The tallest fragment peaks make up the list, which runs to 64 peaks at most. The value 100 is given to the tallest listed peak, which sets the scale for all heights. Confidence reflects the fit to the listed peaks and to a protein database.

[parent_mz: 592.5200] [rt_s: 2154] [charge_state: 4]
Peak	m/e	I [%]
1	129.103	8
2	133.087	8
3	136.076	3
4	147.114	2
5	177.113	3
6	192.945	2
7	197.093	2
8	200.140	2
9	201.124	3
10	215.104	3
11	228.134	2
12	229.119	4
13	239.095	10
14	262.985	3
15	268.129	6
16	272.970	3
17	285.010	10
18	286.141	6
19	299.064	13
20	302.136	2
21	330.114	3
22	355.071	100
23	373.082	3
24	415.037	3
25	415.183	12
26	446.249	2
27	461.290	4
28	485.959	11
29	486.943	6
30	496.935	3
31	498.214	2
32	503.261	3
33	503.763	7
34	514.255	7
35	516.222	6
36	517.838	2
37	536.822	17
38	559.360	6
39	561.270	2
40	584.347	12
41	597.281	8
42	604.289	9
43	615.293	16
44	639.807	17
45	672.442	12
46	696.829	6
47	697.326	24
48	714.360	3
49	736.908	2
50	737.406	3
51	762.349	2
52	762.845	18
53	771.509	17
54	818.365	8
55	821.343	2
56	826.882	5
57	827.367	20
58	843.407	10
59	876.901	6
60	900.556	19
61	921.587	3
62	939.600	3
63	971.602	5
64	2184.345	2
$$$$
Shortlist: {"HAGYSVVEMN[+0.9840]ASDDRSPEVFR": 0.90}
Modifications: deamidation on N10 | Chemical formula: C100H151N29O36S | Error: -3.7 ppm | Bond coverage: 8 of 20
Ion assignments: 503.261: y8++ | 604.289: y10++ | 639.807: y11++ | 697.326: y12++ | 762.845: y13++ | 827.367: y14++ | 876.901: y15++ | 516.222: b5 | 615.293: b6 | 714.360: b7 | 843.407: b8 | 818.365: y14-H2O++ | 498.214: b5-H2O | 597.281: b6-H2O | 136.076: imm Y

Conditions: The sample analysed here came from Homo sapiens. Proteins were cut into peptides with trypsin. Method used for fragmentation: HCD.